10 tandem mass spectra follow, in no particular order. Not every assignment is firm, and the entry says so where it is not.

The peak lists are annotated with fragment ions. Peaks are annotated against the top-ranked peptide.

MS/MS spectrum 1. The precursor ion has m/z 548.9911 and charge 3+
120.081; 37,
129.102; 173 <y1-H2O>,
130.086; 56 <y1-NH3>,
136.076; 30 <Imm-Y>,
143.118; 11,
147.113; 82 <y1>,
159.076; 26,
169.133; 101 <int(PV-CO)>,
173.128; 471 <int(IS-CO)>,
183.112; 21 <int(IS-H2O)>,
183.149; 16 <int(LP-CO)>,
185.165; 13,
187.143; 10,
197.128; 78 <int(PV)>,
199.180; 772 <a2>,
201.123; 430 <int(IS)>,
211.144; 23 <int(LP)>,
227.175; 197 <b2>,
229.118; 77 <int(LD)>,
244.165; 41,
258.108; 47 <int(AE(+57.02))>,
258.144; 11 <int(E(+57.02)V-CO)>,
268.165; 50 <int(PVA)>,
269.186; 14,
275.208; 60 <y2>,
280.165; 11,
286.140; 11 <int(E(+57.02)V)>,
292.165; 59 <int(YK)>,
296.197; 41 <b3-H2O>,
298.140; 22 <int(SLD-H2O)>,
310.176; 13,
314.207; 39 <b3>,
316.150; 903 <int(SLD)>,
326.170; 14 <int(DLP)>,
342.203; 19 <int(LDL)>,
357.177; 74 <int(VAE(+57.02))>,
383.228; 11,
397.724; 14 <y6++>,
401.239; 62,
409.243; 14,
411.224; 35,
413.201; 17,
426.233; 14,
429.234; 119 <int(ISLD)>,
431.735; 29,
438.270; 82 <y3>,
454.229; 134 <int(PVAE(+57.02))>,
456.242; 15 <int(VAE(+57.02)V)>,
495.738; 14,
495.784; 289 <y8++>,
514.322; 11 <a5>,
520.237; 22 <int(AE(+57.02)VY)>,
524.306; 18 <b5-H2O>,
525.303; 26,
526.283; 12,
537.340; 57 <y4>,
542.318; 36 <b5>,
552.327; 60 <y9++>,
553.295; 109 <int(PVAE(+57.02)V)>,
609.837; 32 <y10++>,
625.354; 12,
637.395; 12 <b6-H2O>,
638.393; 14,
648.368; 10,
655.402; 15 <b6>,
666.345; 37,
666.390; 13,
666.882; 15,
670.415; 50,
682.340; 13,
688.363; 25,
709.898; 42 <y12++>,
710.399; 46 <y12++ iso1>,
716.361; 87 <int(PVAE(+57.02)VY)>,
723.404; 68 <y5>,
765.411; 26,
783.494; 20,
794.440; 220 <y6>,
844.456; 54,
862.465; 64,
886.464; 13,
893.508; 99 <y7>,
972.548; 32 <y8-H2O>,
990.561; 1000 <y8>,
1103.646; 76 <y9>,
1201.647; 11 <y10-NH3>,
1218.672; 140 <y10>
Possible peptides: {"IISLDLPVAE(+57.02)VYKK": "favoured"}

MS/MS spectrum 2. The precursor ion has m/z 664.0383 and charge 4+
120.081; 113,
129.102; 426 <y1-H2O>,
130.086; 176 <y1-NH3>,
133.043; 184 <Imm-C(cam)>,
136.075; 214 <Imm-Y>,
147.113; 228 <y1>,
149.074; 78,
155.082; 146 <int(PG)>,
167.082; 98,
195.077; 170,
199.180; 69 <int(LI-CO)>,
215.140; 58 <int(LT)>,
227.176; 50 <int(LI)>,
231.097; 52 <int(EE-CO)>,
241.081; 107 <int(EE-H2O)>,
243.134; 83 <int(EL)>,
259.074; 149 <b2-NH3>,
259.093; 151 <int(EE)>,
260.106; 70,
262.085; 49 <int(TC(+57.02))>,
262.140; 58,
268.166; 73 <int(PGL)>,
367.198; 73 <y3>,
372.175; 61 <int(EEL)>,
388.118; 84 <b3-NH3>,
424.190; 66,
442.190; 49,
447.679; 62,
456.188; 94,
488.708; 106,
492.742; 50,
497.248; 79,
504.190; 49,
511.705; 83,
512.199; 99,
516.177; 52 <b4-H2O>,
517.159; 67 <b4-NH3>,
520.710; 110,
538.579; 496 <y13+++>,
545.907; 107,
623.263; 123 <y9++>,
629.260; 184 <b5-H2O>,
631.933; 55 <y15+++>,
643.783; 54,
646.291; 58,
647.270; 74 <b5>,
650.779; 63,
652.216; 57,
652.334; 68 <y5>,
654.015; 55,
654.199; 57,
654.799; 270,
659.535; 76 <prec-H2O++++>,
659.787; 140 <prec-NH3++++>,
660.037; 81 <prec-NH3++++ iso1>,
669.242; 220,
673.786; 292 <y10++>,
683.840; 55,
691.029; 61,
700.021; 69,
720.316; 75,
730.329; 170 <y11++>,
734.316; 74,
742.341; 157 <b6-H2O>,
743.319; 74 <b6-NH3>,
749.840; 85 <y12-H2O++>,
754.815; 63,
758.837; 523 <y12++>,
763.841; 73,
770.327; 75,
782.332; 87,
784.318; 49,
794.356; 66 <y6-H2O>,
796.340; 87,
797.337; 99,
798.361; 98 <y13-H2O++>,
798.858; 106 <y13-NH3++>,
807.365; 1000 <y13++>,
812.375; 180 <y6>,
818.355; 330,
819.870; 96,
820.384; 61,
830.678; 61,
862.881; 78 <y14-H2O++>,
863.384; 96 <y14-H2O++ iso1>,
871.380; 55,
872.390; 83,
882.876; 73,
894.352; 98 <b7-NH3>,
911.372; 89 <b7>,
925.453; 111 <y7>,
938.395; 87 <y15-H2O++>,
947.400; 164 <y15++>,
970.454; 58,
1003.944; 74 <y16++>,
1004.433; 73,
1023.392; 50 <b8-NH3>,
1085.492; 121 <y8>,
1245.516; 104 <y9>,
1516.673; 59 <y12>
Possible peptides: {"QM(+15.99)EELIEEPGLTC(+57.02)C(+57.02)IC(+57.02)REGYK and a sodium ion in place of a proton (+21.982 Da), position not fixed by the fragments": "probable"}

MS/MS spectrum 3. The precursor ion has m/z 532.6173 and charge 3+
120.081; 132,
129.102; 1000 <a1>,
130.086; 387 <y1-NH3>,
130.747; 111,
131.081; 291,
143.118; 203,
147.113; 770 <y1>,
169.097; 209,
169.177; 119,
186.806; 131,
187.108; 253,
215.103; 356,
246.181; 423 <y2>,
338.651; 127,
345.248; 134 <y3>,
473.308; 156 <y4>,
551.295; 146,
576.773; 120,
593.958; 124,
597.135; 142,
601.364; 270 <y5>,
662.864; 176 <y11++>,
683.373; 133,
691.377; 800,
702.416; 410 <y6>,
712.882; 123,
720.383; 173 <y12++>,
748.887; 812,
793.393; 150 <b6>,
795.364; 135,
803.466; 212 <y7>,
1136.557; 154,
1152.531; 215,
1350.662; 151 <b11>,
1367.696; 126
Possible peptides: {"(+57.02)-VDTRYTTTQQVVK": "uncertain", "VD(+57.02)TRYTTTQQVVK": "outside chance"}
Localization is not certain.

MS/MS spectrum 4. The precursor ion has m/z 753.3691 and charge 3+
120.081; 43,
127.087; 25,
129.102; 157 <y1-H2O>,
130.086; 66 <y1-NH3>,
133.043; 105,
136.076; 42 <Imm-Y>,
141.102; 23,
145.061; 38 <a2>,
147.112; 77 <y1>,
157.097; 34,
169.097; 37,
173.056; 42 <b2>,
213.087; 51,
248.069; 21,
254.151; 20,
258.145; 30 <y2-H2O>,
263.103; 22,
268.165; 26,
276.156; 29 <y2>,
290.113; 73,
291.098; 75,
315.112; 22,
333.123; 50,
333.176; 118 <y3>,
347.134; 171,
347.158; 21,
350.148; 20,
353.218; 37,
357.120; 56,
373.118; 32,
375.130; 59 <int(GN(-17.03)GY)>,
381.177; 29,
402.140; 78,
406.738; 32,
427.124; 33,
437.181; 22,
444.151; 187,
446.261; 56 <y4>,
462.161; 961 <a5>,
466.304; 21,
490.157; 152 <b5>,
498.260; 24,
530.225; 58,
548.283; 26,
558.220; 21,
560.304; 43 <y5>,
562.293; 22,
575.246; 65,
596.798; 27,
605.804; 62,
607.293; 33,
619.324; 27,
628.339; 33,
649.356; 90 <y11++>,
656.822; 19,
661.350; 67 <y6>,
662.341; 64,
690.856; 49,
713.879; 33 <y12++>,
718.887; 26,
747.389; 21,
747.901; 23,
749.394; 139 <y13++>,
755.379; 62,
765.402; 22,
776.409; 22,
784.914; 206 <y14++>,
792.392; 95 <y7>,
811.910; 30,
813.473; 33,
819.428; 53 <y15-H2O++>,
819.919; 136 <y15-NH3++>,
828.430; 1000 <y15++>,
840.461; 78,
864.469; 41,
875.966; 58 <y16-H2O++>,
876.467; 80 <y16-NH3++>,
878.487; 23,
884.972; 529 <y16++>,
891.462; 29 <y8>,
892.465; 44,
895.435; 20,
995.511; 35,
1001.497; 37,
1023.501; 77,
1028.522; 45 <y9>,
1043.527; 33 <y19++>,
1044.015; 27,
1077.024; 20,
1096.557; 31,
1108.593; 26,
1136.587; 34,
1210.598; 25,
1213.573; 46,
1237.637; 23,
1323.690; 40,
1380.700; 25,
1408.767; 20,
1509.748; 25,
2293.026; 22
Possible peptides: {"DGN(-17.03)GYISAAELRHVMTNLGEK": "favoured"}

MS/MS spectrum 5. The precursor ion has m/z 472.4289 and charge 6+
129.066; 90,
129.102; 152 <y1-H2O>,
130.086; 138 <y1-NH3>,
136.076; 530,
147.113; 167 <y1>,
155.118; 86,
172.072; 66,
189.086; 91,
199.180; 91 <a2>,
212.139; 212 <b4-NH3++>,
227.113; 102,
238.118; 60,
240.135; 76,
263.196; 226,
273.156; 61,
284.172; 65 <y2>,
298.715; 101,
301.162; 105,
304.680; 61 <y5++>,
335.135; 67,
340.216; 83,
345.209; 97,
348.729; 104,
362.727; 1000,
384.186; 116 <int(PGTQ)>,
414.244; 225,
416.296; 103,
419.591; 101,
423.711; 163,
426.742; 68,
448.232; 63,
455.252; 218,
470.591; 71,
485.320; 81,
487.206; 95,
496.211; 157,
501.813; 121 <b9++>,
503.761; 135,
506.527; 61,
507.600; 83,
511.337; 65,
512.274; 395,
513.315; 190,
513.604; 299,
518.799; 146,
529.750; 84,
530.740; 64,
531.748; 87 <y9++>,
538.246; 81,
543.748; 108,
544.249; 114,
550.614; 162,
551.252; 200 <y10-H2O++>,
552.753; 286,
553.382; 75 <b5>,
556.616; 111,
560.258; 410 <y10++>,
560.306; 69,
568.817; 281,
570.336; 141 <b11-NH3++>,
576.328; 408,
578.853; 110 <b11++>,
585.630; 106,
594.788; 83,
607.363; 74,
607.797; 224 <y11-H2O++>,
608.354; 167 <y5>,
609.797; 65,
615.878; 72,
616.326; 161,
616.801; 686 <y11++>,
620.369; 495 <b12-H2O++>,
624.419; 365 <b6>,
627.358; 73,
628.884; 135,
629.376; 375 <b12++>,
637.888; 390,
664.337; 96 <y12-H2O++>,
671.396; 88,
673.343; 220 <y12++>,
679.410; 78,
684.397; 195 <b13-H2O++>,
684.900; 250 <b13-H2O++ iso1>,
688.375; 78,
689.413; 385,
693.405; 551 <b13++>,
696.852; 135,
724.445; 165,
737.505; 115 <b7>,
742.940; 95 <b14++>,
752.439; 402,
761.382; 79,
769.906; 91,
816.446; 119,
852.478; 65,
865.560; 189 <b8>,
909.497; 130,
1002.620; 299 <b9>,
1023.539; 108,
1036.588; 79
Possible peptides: {"LLRGLAIQHPGTQVLIGTDSIPNLHK with a calcium ion in place of two protons (+37.947 Da); the site is not settled": "probable"}

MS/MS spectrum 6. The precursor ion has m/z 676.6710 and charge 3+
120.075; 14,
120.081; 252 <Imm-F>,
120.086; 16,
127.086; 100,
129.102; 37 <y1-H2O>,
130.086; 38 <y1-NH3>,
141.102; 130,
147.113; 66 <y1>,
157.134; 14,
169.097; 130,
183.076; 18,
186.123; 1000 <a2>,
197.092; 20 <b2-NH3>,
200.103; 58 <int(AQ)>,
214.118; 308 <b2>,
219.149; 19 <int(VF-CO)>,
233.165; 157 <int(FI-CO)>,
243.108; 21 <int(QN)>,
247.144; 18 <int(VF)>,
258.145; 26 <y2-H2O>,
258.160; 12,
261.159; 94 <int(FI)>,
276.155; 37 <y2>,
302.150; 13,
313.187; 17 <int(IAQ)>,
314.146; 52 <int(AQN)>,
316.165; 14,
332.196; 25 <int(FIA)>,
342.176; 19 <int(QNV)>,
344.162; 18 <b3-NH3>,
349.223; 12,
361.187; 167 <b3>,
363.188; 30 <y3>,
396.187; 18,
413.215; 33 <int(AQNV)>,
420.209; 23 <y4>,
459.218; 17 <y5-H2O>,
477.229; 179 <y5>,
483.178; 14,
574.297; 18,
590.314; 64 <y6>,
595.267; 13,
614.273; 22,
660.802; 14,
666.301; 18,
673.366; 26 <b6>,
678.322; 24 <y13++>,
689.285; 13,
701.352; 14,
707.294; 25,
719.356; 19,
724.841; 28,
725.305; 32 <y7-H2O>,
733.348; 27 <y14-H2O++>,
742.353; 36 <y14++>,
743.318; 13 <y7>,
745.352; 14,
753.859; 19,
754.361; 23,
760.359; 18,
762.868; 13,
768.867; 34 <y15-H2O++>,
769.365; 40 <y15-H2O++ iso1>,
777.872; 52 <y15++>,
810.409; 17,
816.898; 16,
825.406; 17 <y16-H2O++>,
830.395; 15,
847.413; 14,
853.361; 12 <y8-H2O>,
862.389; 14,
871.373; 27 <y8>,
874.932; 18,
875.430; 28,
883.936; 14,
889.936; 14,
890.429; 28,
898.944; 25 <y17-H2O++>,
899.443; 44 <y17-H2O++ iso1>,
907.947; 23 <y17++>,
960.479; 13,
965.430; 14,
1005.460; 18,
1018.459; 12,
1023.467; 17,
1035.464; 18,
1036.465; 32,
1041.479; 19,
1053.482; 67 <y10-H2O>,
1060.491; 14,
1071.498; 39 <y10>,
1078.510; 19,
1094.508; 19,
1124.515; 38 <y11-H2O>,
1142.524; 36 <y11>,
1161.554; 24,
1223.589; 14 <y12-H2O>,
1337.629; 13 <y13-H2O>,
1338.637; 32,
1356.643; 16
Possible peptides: {"NVFIAQNVASLQELGGSEK and an aluminium ion in place of three protons (+23.958 Da), position not fixed by the fragments": "probable"}

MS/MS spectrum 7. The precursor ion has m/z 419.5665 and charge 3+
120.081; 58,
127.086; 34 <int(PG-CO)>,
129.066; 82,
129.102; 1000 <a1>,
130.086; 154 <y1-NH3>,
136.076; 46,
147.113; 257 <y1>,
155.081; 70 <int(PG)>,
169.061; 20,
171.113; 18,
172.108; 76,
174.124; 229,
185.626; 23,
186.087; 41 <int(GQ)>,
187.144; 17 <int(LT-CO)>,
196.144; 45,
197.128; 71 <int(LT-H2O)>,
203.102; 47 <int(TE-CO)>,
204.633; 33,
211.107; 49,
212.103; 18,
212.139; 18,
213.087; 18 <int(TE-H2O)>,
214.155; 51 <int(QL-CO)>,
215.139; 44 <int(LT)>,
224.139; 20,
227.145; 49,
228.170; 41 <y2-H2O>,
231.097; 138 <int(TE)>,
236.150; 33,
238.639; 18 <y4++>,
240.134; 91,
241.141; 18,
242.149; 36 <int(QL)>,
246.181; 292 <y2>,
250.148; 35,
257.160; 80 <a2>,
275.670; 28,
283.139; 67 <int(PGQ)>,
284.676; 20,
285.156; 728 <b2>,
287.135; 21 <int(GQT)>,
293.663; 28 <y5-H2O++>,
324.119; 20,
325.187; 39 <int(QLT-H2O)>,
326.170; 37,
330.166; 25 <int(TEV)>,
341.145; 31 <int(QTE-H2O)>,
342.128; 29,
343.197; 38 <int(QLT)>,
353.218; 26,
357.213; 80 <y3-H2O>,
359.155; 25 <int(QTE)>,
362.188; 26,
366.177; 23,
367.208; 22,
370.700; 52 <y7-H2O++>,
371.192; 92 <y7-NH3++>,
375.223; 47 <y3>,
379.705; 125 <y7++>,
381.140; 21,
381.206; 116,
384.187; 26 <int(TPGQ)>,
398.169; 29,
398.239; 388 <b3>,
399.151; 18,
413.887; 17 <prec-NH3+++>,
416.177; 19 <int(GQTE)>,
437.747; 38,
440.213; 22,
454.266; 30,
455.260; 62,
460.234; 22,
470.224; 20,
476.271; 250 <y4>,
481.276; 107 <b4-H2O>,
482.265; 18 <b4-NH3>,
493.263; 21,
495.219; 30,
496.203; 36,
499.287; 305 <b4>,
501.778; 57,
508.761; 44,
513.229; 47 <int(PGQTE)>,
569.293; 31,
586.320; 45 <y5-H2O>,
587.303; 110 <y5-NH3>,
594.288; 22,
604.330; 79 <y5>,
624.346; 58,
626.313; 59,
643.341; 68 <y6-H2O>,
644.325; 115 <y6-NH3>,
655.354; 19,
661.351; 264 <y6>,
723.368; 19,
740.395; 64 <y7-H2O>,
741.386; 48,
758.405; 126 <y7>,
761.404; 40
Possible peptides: {"(+57.02)-VQLTPGQTEVK": "favoured"}

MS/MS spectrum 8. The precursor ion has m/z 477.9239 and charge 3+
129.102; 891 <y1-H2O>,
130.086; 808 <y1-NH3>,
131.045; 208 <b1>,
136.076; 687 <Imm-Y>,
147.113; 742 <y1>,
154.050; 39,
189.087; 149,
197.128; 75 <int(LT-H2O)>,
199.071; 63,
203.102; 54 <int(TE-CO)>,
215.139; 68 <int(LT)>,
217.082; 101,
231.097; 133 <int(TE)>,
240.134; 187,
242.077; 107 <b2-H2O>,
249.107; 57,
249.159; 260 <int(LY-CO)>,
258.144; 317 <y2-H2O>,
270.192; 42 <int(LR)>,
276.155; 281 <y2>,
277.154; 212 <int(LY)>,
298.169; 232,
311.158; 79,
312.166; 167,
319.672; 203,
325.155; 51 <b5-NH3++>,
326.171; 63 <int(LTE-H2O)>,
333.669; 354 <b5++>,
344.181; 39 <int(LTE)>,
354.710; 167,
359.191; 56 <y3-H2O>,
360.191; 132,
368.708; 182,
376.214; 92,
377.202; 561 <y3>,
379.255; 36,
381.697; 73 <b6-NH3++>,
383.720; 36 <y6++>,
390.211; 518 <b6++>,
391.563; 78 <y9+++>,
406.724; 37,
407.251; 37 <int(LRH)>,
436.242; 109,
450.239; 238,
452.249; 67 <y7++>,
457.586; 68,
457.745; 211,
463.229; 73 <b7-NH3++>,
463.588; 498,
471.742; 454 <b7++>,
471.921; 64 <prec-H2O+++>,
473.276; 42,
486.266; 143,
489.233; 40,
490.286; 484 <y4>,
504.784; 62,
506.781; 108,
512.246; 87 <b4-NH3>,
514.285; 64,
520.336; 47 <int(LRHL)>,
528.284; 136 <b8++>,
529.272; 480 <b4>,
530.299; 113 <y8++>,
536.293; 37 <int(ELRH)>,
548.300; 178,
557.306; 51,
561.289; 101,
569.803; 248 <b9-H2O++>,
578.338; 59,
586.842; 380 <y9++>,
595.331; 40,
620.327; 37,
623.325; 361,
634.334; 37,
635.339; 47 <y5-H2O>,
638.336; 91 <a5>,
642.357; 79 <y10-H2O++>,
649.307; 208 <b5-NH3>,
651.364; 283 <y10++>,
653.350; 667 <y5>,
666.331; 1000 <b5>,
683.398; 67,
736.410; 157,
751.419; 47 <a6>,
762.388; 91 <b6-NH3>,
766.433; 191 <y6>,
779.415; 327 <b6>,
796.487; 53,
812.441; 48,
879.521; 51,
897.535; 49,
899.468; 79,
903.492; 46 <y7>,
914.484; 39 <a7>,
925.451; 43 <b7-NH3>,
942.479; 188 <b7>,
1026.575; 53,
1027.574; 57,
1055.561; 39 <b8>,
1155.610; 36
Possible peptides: {"(+43.01)-SELRHLYLTEK": "probable"}

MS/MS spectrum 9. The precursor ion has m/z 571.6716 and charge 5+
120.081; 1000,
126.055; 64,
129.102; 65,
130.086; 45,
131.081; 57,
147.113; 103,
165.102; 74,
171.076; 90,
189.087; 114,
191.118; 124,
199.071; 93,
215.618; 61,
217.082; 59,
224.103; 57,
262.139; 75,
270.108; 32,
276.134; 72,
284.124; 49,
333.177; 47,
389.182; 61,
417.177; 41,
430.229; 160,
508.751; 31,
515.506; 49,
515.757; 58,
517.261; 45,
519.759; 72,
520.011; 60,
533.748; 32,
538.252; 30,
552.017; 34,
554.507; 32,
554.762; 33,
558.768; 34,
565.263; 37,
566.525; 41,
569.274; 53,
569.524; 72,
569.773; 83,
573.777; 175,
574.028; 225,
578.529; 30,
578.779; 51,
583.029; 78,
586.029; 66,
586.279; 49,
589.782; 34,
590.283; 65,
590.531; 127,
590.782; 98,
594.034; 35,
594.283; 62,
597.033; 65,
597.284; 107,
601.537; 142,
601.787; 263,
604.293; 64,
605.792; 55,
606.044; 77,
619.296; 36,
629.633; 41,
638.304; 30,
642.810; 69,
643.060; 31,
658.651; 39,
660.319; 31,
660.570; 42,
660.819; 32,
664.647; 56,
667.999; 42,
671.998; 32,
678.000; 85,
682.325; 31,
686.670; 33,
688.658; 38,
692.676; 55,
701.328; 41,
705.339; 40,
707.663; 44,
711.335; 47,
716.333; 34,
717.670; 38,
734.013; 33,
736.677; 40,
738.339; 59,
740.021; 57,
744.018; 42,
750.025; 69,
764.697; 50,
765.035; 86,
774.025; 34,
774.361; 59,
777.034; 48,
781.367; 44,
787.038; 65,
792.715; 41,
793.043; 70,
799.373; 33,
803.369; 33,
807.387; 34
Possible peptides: unknown

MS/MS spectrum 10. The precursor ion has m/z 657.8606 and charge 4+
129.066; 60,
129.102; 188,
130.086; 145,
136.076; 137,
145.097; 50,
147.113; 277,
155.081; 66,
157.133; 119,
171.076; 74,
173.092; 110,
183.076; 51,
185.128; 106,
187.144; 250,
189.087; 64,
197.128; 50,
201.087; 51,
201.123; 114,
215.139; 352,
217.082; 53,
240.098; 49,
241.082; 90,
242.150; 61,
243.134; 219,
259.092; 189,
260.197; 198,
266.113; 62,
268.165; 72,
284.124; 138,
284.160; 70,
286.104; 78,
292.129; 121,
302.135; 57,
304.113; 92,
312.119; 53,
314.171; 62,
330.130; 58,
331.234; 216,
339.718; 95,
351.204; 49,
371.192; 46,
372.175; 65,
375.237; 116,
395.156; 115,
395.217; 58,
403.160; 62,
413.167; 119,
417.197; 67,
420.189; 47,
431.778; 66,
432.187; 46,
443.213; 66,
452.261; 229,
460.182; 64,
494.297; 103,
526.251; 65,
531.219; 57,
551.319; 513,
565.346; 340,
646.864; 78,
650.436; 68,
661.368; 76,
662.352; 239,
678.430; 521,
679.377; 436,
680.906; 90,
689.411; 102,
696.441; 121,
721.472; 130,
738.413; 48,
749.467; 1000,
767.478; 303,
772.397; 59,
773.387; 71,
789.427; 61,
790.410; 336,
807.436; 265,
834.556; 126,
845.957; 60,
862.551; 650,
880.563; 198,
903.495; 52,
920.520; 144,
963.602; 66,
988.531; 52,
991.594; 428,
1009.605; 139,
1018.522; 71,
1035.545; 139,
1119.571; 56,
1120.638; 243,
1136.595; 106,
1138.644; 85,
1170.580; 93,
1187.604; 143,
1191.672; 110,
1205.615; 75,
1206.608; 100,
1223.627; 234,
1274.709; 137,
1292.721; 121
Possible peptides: not identified

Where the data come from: Protein digestion was performed with trypsin. Instrument: Orbitrap Exploris 480 (fragmentation by HCD).